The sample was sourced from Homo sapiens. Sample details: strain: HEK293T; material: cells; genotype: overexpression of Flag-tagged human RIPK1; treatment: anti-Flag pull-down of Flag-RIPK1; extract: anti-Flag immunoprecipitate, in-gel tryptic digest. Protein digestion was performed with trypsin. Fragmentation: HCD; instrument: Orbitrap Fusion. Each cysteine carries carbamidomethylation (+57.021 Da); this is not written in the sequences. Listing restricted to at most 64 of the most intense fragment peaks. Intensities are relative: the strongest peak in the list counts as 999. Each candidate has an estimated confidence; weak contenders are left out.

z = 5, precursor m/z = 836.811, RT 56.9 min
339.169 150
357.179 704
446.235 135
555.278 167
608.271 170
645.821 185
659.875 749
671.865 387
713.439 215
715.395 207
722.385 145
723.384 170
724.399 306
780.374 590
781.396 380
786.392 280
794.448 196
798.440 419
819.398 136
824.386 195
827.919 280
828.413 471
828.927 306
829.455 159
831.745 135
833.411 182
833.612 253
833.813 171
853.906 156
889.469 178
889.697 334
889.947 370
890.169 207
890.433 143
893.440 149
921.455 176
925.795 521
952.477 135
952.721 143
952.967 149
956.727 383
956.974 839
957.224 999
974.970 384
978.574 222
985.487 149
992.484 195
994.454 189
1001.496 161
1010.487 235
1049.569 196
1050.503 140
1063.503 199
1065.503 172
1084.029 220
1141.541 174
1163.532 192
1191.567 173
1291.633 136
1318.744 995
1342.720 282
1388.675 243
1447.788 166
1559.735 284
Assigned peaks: {"b3-H2O": 339.169, "b3": 357.179, "int. PAKEE": 555.278, "b6-H2O": 608.271, "y10^2": 645.821, "y13^2": 780.374, "y6": 786.392, "p-NH3^5": 833.411, "p-NH3^5 iso1": 833.612, "p-NH3^5 iso2": 833.813, "y14^2": 853.906, "y22^3": 893.440, "b25^3": 925.795, "y8": 1063.503, "b11-NH3": 1163.532, "y9": 1191.567, "y13": 1559.735}
Ranking:
1. QDLPGDPAKEEPQPPPQHHVLYFPGDVQNYHEIMTR | very likely, 90%
Modified residues: none; Molecular formula: C187H275N51O57S; Share of listed intensity explained: 25%; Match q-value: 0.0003; Protein match: Mitochondrial protein C2orf69 (C2orf69, Q8N8R5); Location: 84-119; Organism: Homo sapiens; Measured neutral mass: 4179.019 Da